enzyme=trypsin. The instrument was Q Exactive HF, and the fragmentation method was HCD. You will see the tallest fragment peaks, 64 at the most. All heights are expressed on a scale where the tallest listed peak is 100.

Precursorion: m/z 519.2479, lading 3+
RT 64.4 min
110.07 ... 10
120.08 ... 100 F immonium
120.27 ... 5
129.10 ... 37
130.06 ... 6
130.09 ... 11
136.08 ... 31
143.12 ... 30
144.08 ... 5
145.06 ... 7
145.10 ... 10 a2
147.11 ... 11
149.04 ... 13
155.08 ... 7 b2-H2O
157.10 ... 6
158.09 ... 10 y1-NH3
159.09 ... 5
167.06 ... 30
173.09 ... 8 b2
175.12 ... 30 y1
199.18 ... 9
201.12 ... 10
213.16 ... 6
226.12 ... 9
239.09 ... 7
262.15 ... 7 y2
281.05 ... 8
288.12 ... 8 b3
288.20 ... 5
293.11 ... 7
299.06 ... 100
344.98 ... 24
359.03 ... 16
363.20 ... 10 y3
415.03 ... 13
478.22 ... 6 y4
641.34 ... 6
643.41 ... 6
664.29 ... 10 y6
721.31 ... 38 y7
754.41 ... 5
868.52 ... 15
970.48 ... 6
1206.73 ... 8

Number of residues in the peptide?
15 amino acid residues.

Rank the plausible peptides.
1. TADVTSLFGGEDTSR | 99%

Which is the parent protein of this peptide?
Phosphatidylinositol 4-phosphate 3-kinase C2 domain-containing subunit alpha (PIK3C2A, O00443), residues 614 to 628.

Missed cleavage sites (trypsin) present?
None.

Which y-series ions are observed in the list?
y1, y2, y3, y4, y6 and y7.